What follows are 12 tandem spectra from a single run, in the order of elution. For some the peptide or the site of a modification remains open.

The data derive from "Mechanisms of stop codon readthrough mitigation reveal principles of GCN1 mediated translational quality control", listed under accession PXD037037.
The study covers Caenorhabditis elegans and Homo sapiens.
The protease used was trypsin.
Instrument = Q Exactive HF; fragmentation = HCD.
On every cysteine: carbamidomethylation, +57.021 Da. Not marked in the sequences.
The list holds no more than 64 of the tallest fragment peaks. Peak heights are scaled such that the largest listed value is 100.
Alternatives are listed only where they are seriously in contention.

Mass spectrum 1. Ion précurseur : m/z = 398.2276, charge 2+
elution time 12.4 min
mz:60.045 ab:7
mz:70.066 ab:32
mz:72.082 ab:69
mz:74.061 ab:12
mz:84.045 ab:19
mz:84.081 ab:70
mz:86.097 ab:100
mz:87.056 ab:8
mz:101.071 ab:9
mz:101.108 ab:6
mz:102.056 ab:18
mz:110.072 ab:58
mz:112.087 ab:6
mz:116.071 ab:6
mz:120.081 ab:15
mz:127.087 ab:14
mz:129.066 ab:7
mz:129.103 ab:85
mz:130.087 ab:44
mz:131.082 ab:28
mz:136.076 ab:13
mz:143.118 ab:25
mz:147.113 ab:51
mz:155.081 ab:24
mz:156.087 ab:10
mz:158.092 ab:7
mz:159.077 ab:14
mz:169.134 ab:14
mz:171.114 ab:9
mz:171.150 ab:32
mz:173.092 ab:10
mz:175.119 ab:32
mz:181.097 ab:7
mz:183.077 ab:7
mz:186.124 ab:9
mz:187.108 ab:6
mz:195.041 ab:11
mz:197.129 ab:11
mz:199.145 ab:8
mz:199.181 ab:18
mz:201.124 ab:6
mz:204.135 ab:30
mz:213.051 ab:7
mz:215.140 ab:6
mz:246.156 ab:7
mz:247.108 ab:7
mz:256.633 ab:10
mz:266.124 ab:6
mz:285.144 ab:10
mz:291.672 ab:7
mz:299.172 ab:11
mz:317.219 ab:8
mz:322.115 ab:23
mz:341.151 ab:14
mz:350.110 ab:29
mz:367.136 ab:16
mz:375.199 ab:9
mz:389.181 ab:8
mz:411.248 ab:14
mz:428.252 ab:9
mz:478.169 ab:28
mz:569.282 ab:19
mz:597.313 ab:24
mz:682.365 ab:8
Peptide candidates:
- LIGHAER | moderate, 80%
Ions assigned: 175.119 y1; 375.199 y3; 256.633 y4++; 569.282 y5; 285.144 y5++; 682.365 y6; 158.092 y1-NH3; 199.181 a2; 266.124 internal-GHA; 84.045 immonium E-H2O; 86.097 immonium L/I; 102.056 immonium E; 110.072 immonium H; 112.087 immonium R-NH3

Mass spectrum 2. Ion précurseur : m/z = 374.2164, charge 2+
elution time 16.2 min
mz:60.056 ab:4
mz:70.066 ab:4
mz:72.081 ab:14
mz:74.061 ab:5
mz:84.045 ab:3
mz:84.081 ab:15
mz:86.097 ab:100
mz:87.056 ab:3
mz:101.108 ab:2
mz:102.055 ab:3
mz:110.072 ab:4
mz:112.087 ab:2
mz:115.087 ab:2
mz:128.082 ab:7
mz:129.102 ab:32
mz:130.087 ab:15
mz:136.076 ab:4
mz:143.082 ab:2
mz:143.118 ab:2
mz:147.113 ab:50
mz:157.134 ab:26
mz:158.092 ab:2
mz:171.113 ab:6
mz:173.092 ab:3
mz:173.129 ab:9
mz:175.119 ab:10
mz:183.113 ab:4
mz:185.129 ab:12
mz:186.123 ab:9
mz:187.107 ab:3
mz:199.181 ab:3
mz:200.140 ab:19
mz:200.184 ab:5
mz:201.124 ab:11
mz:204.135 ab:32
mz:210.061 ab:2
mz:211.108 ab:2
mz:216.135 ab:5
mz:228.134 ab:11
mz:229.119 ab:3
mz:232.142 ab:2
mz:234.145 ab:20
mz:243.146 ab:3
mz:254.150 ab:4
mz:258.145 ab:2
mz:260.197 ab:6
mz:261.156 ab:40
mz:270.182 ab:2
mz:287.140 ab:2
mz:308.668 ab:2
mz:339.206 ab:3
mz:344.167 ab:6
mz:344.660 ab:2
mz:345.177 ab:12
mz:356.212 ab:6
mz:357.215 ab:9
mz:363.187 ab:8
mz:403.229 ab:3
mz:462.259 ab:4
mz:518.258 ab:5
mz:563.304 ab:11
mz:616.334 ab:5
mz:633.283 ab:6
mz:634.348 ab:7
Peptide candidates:
- LATVESK | very high, 98%
Matched intensity: 60% | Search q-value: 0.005 | Protein's organism: Caenorhabditis elegans
Ions assigned: 147.113 y1; 234.145 y2; 363.187 y3; 462.259 y4; 563.304 y5; 185.129 b2; 129.102 y1-H2O; 130.087 y1-NH3; 216.135 y2-H2O; 345.177 y3-H2O; 616.334 y6-H2O; 308.668 y6-H2O++; 157.134 a2; 173.092 internal-AT; 173.129 internal-TV-CO; 183.113 internal-TV-H2O; 201.124 internal-TV; 211.108 internal-VE-H2O; 229.119 internal-VE; 72.081 immonium V; 74.061 immonium T; 84.045 immonium E-H2O; 84.081 immonium K-NH3; 86.097 immonium L/I; 101.108 immonium K; 102.055 immonium E

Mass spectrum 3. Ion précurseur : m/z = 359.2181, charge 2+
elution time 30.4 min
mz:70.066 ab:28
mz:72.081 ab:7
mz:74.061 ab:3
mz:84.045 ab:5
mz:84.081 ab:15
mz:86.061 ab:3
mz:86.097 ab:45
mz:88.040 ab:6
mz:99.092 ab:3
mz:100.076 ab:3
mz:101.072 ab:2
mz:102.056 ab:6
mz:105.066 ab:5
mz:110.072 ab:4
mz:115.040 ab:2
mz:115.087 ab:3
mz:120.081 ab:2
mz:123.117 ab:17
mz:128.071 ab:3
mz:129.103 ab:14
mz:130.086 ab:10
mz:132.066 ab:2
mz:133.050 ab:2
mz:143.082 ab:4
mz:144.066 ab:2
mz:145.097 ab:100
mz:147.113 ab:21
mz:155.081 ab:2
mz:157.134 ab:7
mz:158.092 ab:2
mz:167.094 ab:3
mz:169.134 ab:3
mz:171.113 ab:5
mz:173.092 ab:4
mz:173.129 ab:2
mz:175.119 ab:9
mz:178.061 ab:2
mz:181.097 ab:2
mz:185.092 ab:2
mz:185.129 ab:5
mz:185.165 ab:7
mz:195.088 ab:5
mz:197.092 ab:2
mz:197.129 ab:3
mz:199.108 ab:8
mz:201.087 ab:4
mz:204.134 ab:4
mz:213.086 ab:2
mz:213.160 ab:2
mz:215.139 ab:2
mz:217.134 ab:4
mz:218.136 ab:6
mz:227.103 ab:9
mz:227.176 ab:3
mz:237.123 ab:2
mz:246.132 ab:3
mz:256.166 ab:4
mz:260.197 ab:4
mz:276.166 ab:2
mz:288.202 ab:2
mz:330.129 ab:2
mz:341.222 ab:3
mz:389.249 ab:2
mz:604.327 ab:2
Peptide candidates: unknown

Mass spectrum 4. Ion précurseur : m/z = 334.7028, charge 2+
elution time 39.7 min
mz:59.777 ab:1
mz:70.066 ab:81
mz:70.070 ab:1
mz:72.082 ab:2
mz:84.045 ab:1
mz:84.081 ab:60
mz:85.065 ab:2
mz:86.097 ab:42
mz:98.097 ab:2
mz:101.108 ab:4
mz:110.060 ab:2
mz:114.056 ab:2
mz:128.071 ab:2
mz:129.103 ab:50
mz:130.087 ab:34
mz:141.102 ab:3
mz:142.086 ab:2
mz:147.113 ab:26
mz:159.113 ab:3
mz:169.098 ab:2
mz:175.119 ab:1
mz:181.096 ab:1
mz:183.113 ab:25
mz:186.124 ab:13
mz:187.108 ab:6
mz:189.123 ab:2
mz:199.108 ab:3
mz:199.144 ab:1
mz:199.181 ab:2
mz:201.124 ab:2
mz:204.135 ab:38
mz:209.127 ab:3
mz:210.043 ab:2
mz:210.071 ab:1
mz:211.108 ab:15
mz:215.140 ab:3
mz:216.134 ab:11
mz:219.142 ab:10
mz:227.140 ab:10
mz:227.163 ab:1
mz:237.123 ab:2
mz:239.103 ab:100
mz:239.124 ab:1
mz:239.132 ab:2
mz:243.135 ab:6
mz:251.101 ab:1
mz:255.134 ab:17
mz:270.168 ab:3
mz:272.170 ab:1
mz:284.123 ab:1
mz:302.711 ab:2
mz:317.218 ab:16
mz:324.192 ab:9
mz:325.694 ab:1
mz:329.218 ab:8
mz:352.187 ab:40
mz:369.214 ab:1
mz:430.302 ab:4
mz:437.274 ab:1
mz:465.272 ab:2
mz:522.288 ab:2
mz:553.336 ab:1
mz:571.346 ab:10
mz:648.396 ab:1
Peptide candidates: unidentified

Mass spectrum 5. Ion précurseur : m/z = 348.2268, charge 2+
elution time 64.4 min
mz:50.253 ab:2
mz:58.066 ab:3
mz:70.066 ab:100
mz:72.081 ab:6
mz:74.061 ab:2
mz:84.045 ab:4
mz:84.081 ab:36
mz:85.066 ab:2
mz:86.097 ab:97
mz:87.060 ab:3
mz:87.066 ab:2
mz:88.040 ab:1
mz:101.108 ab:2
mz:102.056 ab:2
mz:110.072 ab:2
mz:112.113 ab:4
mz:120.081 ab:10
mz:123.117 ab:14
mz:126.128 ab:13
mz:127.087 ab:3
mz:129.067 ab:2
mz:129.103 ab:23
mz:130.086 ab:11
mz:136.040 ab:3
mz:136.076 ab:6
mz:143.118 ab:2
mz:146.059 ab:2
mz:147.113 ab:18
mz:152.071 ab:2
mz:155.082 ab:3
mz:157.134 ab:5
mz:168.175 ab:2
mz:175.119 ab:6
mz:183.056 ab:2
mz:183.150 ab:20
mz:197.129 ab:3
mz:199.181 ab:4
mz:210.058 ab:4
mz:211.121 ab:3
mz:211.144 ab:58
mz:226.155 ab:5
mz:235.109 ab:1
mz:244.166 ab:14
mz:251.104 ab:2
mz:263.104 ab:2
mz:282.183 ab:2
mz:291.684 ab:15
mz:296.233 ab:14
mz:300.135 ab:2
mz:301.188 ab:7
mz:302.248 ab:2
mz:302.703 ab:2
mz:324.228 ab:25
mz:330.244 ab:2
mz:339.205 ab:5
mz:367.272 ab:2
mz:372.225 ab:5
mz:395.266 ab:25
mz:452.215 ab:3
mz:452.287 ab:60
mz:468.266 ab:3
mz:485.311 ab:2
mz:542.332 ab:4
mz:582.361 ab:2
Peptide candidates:
- IPLAPGK | low, 45%
- IPLAGPK | very low, 10%
The peaks leave doubt about the order of one residue pair.
Ions assigned, taking the likeliest candidate: 147.113 y1; 301.188 y3; 372.225 y4; 485.311 y5; 582.361 y6; 291.684 y6++; 211.144 b2; 324.228 b3; 395.266 b4; 129.103 y1-H2O; 130.086 y1-NH3; 183.150 a2; 296.233 a3; 367.272 a4; 127.087 internal-PG-CO; 155.082 internal-PG; 282.183 internal-PLA; 339.205 internal-LAPG; 70.066 immonium P; 84.081 immonium K-NH3; 86.097 immonium L/I; 101.108 immonium K

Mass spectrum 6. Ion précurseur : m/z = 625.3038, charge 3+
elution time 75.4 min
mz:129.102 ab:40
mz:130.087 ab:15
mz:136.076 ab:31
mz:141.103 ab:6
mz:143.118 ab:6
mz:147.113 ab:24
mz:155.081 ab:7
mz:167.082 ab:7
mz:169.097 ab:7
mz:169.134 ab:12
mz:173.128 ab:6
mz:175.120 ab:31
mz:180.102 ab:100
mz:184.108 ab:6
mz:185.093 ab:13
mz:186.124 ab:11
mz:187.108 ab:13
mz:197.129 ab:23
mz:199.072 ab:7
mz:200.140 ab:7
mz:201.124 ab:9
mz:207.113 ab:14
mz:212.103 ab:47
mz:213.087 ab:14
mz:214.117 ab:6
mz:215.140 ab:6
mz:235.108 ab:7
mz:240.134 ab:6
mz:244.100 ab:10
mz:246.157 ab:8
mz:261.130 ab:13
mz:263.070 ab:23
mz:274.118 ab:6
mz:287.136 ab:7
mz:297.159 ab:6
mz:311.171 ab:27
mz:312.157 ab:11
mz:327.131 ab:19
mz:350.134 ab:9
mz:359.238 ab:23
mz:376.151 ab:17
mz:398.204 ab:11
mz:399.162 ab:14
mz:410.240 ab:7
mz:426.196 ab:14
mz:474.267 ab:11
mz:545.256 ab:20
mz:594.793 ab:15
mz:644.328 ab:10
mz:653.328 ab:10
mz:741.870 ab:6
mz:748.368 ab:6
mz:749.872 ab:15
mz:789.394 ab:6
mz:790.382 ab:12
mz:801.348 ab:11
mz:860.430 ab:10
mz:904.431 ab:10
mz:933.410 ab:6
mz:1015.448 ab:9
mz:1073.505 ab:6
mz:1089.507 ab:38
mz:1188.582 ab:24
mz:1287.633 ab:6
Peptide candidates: unknown

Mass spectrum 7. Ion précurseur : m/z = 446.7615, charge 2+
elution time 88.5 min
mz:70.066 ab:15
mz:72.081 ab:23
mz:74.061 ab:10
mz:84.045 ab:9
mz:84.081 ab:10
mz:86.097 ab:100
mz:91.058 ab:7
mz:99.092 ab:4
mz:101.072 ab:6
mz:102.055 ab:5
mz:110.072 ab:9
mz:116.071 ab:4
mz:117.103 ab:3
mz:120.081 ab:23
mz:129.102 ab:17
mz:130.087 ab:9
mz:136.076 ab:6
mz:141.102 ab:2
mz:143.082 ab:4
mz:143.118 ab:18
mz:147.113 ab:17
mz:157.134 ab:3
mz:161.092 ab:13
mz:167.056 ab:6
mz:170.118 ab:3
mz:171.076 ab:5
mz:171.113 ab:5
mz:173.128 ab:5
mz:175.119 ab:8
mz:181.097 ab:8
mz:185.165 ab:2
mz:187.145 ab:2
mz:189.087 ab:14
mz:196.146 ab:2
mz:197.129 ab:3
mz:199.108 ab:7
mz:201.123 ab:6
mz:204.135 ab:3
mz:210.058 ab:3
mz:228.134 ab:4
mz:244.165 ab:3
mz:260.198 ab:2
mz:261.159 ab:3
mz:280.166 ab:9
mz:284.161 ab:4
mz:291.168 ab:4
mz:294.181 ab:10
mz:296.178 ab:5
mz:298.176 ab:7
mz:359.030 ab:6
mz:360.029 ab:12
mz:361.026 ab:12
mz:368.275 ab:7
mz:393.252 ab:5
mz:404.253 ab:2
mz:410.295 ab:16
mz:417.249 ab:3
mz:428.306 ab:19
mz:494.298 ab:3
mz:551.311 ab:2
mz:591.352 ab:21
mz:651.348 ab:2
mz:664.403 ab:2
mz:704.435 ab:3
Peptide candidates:
- TSIPTVFK | high, 95%
Matched intensity: 63% | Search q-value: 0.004 | Protein's organism: Caenorhabditis elegans
Ions assigned: 147.113 y1; 294.181 y2; 393.252 y3; 494.298 y4; 591.352 y5; 296.178 y5++; 704.435 y6; 189.087 b2; 129.102 y1-H2O; 130.087 y1-NH3; 171.076 b2-H2O; 284.161 b3-H2O; 74.061 a1; 161.092 a2; 171.113 internal-PT-CO; 173.128 internal-SI-CO; 181.097 internal-PT-H2O; 199.108 internal-PT; 201.123 internal-SI; 280.166 internal-SIP-H2O; 298.176 internal-SIP; 70.066 immonium P; 72.081 immonium V; 84.081 immonium K-NH3; 86.097 immonium L/I; 120.081 immonium F

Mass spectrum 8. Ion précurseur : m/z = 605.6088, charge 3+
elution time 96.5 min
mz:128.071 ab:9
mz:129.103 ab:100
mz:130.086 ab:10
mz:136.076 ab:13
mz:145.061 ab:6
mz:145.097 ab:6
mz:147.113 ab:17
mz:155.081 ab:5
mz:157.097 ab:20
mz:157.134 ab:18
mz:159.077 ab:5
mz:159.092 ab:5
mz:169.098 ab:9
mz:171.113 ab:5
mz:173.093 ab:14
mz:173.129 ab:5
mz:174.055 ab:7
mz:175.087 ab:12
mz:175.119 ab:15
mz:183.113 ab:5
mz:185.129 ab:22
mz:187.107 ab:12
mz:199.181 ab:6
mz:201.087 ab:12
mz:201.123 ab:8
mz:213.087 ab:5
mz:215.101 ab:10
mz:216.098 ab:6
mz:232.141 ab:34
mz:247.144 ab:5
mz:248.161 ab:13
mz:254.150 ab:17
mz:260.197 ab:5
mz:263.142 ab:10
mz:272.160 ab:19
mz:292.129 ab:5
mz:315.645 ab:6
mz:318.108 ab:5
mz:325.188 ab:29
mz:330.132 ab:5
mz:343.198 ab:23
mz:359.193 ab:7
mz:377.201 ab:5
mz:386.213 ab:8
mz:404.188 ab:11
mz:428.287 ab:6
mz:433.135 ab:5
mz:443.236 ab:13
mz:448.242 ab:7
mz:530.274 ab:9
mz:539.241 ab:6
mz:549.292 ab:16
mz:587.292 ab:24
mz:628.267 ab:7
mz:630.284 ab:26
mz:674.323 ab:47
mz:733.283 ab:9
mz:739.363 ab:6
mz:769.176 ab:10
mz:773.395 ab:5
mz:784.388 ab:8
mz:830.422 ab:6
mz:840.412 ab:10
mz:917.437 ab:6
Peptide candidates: unknown
Seems to contain ions of: LAAENGLDLSGVSGSGPGGR [z=3] - 175.119 y1; 185.129 b2; 232.141 y2; 386.213 y4; 443.236 y5; 587.292 y7; 674.323 y8; 773.395 y9; 784.388 b8

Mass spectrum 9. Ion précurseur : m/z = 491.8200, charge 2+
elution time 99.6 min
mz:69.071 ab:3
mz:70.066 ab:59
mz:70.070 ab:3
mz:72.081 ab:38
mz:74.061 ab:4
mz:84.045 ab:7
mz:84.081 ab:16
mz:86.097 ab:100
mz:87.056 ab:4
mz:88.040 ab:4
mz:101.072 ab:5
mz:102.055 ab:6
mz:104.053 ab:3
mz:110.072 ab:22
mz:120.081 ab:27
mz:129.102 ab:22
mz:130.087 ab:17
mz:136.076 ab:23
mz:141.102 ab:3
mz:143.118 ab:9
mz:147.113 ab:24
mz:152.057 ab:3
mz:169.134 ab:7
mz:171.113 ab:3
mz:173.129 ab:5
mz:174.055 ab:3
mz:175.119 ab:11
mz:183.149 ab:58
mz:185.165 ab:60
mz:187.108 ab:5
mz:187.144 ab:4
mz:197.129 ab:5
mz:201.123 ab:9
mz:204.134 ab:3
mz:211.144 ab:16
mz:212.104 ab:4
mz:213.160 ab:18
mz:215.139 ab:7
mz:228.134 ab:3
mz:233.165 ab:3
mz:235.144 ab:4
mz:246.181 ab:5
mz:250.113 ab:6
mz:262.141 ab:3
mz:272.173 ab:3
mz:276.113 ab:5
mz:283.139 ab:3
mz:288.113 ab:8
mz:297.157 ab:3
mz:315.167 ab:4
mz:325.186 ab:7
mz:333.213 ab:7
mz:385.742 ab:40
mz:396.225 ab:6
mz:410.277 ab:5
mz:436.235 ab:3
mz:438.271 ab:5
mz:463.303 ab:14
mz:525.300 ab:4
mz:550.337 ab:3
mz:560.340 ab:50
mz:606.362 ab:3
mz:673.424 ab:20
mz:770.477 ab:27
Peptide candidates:
- IVPIGGLSVK | high, 90%
Matched intensity: 75% | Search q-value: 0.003 | Protein's organism: Caenorhabditis elegans
Ions assigned: 147.113 y1; 246.181 y2; 333.213 y3; 560.340 y6; 673.424 y7; 770.477 y8; 385.742 y8++; 213.160 b2; 129.102 y1-H2O; 130.087 y1-NH3; 185.165 a2; 143.118 internal-IG-CO; 169.134 internal-VP-CO; 171.113 internal-IG; 173.129 internal-LS-CO; 183.149 internal-PI-CO; 187.108 internal-SV; 197.129 internal-VP; 201.123 internal-LS; 211.144 internal-PI; 228.134 internal-IGG; 315.167 internal-GGLS; 325.186 internal-PIGG; 438.271 internal-PIGGL; 525.300 internal-PIGGLS; 70.066 immonium P; 72.081 immonium V; 84.081 immonium K-NH3; 86.097 immonium L/I

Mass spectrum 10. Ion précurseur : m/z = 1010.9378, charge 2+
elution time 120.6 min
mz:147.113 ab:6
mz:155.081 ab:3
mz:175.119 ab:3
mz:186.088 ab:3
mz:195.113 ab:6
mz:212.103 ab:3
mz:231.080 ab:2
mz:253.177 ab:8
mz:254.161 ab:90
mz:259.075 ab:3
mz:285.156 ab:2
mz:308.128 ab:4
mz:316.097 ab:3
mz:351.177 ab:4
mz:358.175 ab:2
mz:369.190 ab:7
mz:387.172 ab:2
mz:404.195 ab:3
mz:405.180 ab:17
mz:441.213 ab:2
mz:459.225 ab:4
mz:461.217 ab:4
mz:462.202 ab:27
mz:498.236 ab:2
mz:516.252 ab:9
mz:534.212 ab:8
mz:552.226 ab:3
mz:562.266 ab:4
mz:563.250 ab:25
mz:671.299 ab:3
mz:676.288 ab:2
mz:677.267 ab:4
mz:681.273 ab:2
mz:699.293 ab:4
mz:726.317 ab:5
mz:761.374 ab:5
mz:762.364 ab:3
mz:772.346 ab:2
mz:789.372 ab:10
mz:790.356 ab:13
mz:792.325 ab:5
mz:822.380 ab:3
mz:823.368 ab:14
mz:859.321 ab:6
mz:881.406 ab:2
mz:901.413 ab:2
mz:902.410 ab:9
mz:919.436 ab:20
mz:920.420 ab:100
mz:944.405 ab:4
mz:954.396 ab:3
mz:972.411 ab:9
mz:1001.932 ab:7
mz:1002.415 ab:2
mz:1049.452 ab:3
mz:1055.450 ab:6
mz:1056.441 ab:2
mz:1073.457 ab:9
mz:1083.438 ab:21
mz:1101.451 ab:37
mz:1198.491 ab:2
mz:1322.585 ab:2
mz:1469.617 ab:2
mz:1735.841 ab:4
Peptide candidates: not identified

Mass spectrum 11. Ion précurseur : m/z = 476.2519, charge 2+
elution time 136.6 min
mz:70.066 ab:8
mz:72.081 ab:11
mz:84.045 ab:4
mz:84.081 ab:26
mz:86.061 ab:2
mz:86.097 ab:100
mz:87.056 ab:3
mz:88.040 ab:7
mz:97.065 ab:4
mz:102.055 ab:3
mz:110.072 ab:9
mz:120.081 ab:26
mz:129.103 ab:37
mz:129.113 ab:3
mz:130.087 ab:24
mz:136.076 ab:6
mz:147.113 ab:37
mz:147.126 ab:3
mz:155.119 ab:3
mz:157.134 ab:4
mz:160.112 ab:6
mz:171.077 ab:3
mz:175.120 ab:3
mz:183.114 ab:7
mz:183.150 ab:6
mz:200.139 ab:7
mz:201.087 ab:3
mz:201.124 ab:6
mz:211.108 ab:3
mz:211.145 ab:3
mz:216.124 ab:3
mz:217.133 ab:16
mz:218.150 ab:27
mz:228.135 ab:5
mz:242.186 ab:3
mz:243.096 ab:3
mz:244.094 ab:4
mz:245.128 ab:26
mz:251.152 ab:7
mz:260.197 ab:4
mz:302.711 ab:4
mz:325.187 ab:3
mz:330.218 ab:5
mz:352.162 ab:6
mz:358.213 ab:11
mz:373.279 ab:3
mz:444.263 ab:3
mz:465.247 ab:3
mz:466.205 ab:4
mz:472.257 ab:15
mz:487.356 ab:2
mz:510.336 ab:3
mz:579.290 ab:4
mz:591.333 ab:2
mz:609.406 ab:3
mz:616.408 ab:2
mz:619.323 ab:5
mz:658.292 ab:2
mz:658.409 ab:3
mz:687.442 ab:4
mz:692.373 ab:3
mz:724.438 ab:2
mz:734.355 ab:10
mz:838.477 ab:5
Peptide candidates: not identified

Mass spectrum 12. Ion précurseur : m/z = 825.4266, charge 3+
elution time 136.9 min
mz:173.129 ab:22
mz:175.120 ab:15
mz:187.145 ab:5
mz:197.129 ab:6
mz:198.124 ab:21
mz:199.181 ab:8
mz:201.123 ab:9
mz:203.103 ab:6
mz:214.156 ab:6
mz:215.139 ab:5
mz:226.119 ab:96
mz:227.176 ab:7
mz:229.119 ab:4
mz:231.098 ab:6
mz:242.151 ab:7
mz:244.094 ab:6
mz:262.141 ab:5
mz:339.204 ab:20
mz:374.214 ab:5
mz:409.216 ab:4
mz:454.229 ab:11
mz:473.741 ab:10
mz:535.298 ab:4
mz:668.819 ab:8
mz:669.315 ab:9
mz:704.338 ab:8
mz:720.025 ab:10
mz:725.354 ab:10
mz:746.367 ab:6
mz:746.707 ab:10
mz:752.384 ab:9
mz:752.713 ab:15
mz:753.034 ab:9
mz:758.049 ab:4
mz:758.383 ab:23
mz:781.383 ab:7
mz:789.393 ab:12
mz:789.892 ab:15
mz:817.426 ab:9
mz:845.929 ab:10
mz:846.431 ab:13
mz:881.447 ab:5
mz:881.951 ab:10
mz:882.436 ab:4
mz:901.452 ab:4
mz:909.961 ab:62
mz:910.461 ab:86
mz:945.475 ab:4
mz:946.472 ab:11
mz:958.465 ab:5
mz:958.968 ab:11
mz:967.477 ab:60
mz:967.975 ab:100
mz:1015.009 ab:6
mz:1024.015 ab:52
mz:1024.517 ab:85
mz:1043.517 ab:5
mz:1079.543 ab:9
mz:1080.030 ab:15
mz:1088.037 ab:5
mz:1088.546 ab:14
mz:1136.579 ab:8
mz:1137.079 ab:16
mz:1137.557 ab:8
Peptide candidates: not identified